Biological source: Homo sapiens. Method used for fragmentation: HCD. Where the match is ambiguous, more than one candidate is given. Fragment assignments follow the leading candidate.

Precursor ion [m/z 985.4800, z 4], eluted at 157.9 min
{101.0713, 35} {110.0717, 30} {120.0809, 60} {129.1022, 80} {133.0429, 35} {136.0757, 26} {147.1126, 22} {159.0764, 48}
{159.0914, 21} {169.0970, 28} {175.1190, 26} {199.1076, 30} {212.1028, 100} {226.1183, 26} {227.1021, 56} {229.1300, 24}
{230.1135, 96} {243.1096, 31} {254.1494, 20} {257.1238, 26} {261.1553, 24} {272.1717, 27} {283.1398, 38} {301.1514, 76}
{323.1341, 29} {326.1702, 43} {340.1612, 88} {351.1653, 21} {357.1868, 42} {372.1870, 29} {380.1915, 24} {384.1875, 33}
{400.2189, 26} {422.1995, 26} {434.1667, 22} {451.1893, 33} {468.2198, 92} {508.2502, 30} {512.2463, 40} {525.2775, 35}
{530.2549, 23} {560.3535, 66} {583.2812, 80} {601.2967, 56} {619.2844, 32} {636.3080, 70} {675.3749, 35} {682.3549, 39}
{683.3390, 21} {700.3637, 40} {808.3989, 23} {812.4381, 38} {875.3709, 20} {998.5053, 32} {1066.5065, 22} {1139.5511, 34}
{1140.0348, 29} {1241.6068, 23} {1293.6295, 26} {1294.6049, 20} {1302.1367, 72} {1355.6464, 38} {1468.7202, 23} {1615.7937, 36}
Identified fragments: [(212.1028, "b3-H2O"), (230.1135, "b3"), (468.2198, "internal PNQQ"), (340.1612, "internal PNQ"), (129.1022, "y1-H2O"), (583.2812, "b7-H2O"), (301.1514, "b4"), (1302.1367, "y21²⁺"), (636.3080, "internal PAPNQQ"), (560.3535, "y5"), (120.0809, "imm. F"), (601.2967, "b7"), (227.1021, "internal PE"), (159.0764, "b2"), (326.1702, "internal PEV"), (512.2463, "b6-H2O"), (700.3637, "b8"), (682.3549, "b8-H2O"), (812.4381, "y7"), (283.1398, "b4-H2O"), (1355.6464, "y11"), (1615.7937, "y13"), (101.0713, "imm. Q"), (675.3749, "y6"), (133.0429, "imm. C(cam)"), (1139.5511, "y18²⁺"), (384.1875, "b5-H2O"), (998.5053, "y8"), (243.1096, "internal NQ"), (508.2502, "internal PAPNQ"), (110.0717, "imm. H"), (199.1076, "internal PE-CO"), (372.1870, "internal AATQ"), (169.0970, "internal PA"), (226.1183, "internal QP"), (400.2189, "internal TQAV"), (257.1238, "internal QQ"), (1293.6295, "y21-NH3²⁺"), (380.1915, "internal PAPN"), (229.1300, "internal QQ-CO"), (808.3989, "y13²⁺"), (1241.6068, "y10"), (530.2549, "b6"), (1468.7202, "y12"), (147.1126, "y1"), (683.3390, "b8-NH3"), (159.0914, "imm. W")]
Rank 1: SAAATQAVPAPNQQPEVFC[Carbamidomethyl]NQIFINNEWHDAVSRK selected as M+1
P(correct): 0.45
Runners-up: SAAATQAVPAPN[Deamidated]QQPEVFC[Carbamidomethyl]NQIFINNEWHDAVSRK [0.15]; SAAATQAVPAPNQQPEVFC[Carbamidomethyl]N[Deamidated]QIFINNEWHDAVSRK [0.10]; SAAATQAVPAPNQ[Deamidated]QPEVFC[Carbamidomethyl]NQIFINNEWHDAVSRK [0.10]; something else [0.20]